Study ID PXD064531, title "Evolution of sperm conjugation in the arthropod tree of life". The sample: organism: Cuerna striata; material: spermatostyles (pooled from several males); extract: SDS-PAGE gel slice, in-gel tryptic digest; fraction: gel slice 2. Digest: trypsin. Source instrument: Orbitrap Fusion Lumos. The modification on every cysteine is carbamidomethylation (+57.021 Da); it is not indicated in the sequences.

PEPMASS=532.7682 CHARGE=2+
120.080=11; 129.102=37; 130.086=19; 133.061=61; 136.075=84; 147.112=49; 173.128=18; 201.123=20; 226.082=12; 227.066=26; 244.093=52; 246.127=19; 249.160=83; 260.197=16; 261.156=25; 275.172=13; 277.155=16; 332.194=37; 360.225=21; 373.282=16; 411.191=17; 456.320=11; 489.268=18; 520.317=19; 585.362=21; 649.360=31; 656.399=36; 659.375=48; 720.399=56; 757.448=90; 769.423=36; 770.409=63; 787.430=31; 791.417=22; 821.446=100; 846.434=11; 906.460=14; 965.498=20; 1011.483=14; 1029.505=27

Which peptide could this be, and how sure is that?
{"DQTAEM[Oxidation]LLK": "99%"}

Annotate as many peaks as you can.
{"821.45": "y7", "757.45": "y7-CH4SO", "720.40": "y6", "244.09": "b2", "147.11": "y1", "129.10": "y1-H2O", "656.40": "y6-CH4SO", "649.36": "y5", "227.07": "b2-NH3", "585.36": "y5-CH4SO", "130.09": "y1-NH3", "520.32": "y4", "373.28": "y3", "260.20": "y2", "226.08": "b2-H2O", "456.32": "y4-CH4SO"}
Likely co-fragmented peptide: YLQGIEVNK/2 at m/z 532.29, with y2 261.16, b2 277.16, y3 360.23, y4 489.27, y6 659.38, y7 787.43